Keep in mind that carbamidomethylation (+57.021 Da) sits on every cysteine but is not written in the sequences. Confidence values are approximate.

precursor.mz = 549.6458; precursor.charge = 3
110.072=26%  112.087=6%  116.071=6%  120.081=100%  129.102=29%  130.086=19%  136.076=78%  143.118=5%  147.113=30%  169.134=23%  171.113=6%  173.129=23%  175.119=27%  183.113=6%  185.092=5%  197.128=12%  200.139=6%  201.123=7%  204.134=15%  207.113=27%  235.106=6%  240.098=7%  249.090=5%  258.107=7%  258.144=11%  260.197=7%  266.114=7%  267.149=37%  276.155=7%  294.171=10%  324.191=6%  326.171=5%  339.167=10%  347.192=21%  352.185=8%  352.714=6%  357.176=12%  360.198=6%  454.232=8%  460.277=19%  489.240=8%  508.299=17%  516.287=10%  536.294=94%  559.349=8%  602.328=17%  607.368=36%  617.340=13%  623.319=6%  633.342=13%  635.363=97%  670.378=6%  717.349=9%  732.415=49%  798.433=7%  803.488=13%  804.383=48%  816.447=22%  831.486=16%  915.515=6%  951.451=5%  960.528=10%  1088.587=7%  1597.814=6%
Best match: HRIEVPVEQVLAEK
Chance of being right: 0.99
Formula: C73H123N21O22
Monoisotopic mass: 1645.9152 Da
Explained intensity: 55%
Backbone bonds with an ion: 11 of 13
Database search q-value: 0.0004
From protein: Heterogeneous nuclear ribonucleoprotein U-like protein 1 isoform X1 (LOC118276712, A0A9R0DYA4)
Position in protein: 541-554
Neutral mass: 1645.916 Da
Fragment matches:
b5	635.363
b4	536.294
b6	732.415
a5	607.368
y1	147.113
y1-H2O	129.102
H immonium	110.072
internal VP-CO	169.134
y7	816.447
y3	347.192
y4	460.277
y1-NH3	130.086
a4	508.299
b7	831.486
a7	803.488
internal VP	197.128
internal VEQ	357.176
y2-H2O	258.144
internal VEQ-H2O	339.167
b8	960.528
b2	294.171
y5	559.349
internal PVEQ	454.232
b9	1088.587
y2	276.155
internal EQ	258.107
internal EQ-H2O	240.098
y7-H2O	798.433
y6-NH3	670.378
y8	915.515
R-NH3 immonium	112.087
internal EVP	326.171

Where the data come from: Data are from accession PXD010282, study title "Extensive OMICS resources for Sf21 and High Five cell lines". Organisms in this study: Spodoptera frugiperda and Trichoplusia ni. Experimental condition: strain: Sf21; material: cells; extract: tryptic peptides, high pH reversed-phase prefractionated; method: MaxQuant Andromeda peak list, HCD FTMS. Protease used: trypsin. Processing: isotope clusters collapsed and converted to charge 1; other peaks left as measured.